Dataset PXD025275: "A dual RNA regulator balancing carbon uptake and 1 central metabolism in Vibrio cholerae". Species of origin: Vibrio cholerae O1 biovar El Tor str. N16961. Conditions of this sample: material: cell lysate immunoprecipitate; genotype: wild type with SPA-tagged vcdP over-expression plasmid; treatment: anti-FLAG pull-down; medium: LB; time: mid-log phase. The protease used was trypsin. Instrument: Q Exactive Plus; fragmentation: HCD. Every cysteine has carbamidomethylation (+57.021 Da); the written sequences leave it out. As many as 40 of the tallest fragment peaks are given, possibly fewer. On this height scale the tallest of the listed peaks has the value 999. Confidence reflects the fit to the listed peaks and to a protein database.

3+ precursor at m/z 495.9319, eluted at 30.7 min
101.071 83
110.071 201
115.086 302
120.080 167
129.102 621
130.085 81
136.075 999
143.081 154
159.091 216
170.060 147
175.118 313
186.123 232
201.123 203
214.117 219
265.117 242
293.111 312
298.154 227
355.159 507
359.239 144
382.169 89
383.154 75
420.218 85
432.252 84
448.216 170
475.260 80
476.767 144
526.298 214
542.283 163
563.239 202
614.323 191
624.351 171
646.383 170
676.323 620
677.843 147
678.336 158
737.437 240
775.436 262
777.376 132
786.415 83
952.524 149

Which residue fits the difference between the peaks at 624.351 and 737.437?
Gap of 113.086 observed, consistent with residue mass 113.084 for leucine or isoleucine (L/I).

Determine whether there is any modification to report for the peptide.
No.

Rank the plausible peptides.
AAYEVSQLQHAIR (confident)

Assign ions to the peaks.
Imm-Q	101.07
Imm-H	110.07
a2	115.09
Imm-Y	136.08
b2	143.08
y1	175.12
y3	359.24
y8++	476.77
y9++	526.30
y5	624.35
y6	737.44
y8	952.52

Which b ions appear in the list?
b2.

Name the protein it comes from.
Protein QmcA (VC_0976, Q9KTC6), residues 101 to 113.

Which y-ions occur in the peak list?
y1, y3, y5, y6, y8 and y9.

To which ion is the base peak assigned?
Ion: Imm-Y. m/z: 136.075. Corresponds to the immonium ion of tyrosine.